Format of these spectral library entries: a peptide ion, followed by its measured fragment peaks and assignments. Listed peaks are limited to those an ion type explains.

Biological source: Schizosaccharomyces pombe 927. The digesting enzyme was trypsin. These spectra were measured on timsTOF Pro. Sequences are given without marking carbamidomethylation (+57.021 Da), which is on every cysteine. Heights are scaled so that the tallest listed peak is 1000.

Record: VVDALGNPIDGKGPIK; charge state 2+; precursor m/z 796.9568
286.139 / 84 = internal-VDA
314.170 / 278 = b3
357.214 / 40 = a4
385.208 / 160 = b4
414.270 / 73 = y4
470.296 / 74 = a5
498.298 / 72 = b5
511.280 / 46 = y10-NH3++
599.385 / 178 = y6
652.330 / 38 = b7-NH3
669.357 / 109 = b7
689.363 / 41 = y14-NH3++
697.883 / 85 = y14++
714.415 / 149 = y7
787.952 / 54 = prec-H2O++
879.498 / 33 = b9
924.547 / 1000 = y9
1038.598 / 284 = y10
1078.603 / 33 = y11-NH3
1095.615 / 369 = y11
1190.692 / 50 = y12-H2O
1208.703 / 102 = y12
1209.703 / 139 = y12 M+1
1279.732 / 187 = y13
1377.730 / 81 = y14-NH3
1394.766 / 116 = y14
1493.832 / 85 = y15
1592.901 / 721 = prec
P(correct): 0.99

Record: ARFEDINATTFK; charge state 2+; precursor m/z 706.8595
294.180 / 71 = y2
392.147 / 30 = internal-FED
395.229 / 47 = y3
478.266 / 23 = y4-H2O
504.250 / 25 = b4
551.277 / 24 = b10-H2O++
551.761 / 27 = b10-NH3++
567.303 / 24 = y5
619.286 / 173 = b5
681.354 / 31 = y6
697.865 / 37 = prec-H2O++
732.362 / 45 = b6
846.411 / 101 = b7
889.454 / 33 = a8
917.454 / 122 = b8
1101.542 / 23 = b10-H2O
1119.554 / 59 = b10
1412.713 / 1000 = prec
P(correct): 0.99

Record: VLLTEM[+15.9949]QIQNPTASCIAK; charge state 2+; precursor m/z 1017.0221
409.279 / 50 = b4-H2O
427.289 / 49 = b4
491.219 / 52 = internal-LTEM[+15.9949]
491.261 / 79 = y4
506.189 / 45 = internal-TEM[+15.9949]Q
578.298 / 211 = y5
630.291 / 61 = internal-PTASCI
649.343 / 103 = y6
703.368 / 49 = b6
831.431 / 200 = b7
847.439 / 493 = y8
901.947 / 48 = y16-H2O++
944.513 / 81 = b8
961.481 / 181 = y9
1089.536 / 175 = y10
1186.617 / 98 = b10
2033.043 / 1000 = prec
P(correct): 0.99

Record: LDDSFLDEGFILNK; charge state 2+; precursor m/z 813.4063
244.130 / 218 = y2-NH3
261.159 / 230 = y2
318.093 / 319 = internal-DDS
344.143 / 337 = b3
374.244 / 662 = y3
431.174 / 164 = b4
470.292 / 161 = y4-NH3
487.324 / 313 = y4
550.250 / 944 = a5
560.233 / 642 = b5-H2O
578.248 / 293 = b5
690.341 / 234 = y12-H2O++
691.417 / 544 = y6
802.441 / 187 = y7-H2O
820.461 / 811 = y7
935.482 / 1000 = y8
1048.570 / 475 = y9
1195.638 / 251 = y10
P(correct): 0.99

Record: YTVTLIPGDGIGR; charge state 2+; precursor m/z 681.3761
265.114 / 81 = b2
402.249 / 73 = y4
517.274 / 169 = y5
578.319 / 105 = b5
671.347 / 1000 = y7
784.432 / 172 = y8
998.562 / 142 = y10
P(correct): 0.99